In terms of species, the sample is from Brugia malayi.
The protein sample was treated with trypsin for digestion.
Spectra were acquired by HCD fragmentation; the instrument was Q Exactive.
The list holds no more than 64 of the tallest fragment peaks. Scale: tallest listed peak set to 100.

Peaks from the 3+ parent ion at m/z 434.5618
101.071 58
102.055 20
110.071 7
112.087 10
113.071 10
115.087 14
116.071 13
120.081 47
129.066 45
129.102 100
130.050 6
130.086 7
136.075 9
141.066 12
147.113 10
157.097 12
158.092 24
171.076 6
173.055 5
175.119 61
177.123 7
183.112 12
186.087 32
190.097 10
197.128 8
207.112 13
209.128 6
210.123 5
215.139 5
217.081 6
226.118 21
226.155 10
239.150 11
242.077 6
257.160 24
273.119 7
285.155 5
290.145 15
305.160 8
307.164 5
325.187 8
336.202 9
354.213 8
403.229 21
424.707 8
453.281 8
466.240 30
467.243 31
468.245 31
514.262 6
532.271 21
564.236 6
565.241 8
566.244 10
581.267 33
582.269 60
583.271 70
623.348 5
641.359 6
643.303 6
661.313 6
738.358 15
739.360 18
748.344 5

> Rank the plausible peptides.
{"KPQVTSEELDR": "99%"}

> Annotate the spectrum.
175.12 -> y1; 290.15 -> y2; 403.23 -> y3; 532.27 -> y4; 661.31 -> y5; 748.34 -> y6; 226.16 -> b2; 354.21 -> b3; 453.28 -> b4; 641.36 -> b6; 158.09 -> y1-NH3; 273.12 -> y2-NH3; 514.26 -> y4-H2O; 643.30 -> y5-H2O; 209.13 -> b2-NH3; 336.20 -> b3-H2O; 623.35 -> b6-H2O; 325.19 -> internal PQV; 101.07 -> immonium Q; 102.06 -> immonium E; 112.09 -> immonium R-NH3

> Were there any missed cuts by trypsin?
Count: 0.

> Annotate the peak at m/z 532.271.
The peak at m/z 532.271 is the ion y4, which here means the last 4 residues (ELDR), charge 1+.